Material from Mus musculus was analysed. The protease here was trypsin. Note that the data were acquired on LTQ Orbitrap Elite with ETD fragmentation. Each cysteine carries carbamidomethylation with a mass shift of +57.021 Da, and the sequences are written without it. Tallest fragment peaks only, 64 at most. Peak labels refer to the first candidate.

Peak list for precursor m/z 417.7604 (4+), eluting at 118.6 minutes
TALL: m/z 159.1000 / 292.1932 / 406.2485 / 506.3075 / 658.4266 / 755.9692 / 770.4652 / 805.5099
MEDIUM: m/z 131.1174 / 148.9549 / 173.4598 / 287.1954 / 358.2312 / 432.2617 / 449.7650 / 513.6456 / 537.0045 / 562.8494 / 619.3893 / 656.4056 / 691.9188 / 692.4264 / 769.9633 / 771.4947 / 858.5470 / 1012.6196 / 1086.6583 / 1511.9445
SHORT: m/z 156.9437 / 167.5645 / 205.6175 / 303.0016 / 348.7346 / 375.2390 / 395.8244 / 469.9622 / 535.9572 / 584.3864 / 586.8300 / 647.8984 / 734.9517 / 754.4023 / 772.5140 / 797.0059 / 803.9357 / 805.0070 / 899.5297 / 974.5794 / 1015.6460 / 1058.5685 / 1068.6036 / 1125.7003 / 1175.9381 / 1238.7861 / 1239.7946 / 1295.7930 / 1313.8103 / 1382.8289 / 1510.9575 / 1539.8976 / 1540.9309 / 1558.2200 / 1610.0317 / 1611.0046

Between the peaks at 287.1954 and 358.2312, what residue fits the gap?
The step is 71.0358; alanine (A) has residue mass 71.0371 and matches it.

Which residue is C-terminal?
Arginine (R)

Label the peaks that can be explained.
{"c1": 131.1174, "z1": 159.1000, "z2": 287.1954, "z5²⁺": 292.1932, "z6²⁺": 348.7346, "z3": 358.2312, "c3": 375.2390, "z7²⁺": 406.2485, "c4": 432.2617, "z8²⁺": 449.7650, "z9²⁺": 506.3075, "z14³⁺": 513.6456, "z10²⁺": 562.8494, "z5+H": 584.3864, "z11²⁺": 619.3893, "z12²⁺": 647.8984, "c12²⁺": 656.4056, "c6": 658.4266, "c13²⁺": 691.9188, "c13²⁺ M+1": 692.4264, "c14²⁺": 755.9692, "z14²⁺": 769.9633, "z14²⁺ M+1": 770.4652, "c8": 858.5470, "z8+H": 899.5297, "z9+H": 1012.6196, "c10": 1086.6583, "z10+H": 1125.7003, "z11+H": 1238.7861, "z11+H M+1": 1239.7946, "c13": 1382.8289}

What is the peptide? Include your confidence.
1. IFPGLILSDIKPAKR [very strong, 99%]

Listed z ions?
z1, z2, z3, z5, z6, z7, z8, z9, z10, z11, z12 and z14.

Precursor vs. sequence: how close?
Theory gives m/z 417.7606; the error is then -0.5 ppm.

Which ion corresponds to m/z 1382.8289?
Peak m/z 1382.8289 -> c13: the first 13 residues (IFPGLILSDIKPA), charge 1+.